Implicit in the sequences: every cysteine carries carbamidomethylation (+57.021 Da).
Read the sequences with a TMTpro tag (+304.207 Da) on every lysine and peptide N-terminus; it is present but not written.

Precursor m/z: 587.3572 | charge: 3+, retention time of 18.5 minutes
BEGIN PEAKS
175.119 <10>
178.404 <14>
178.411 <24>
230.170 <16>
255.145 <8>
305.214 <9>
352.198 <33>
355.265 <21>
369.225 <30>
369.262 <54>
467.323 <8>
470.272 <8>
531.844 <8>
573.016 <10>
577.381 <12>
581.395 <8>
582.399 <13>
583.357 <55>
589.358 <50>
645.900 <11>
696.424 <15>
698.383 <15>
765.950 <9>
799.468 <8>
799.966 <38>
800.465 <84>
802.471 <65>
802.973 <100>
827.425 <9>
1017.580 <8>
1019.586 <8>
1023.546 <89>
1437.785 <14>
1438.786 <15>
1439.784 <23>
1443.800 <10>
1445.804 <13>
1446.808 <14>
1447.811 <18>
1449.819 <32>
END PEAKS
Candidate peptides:
1. KPVEDITPPR (confidence 99%)
Modified residues: only the fixed ones
Matched intensity: 42%
Bonds covered: 7 of 9
From protein: Gamma-tubulin complex component 2 (TUBGCP2, Q9BSJ2)
Residues: 541-550
Species: Homo sapiens
Residues whose order the peaks leave open: P2-V3
Marked peaks:
- y9, 1023.55
- y5, 583.36
- b1++, 369.26
- b5++, 589.36
- y3-NH3, 352.20
- y3, 369.23
- y6, 698.38
- b7++, 696.42
- b6++, 645.90
- y1, 175.12
- tag ion, 305.21
- y7, 827.43
- b3++, 467.32
- b4++, 531.84
- y4, 470.27
- y2-NH3, 255.15

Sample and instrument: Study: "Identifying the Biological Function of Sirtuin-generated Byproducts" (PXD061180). The material is from Homo sapiens. Sample conditions: strain: HCT116; material: cell lysate; extract: soluble fraction after 48-58 °C heat gradient; multiplexed treatments: water control, O-acetyl-ADP-ribose, ADP-ribose, nicotinamide, NAD, AMP (1 mM each). Peptides were produced with trypsin as the protease. The peptide ions were fragmented by HCD; the mass spectrometer was Orbitrap Fusion Lumos.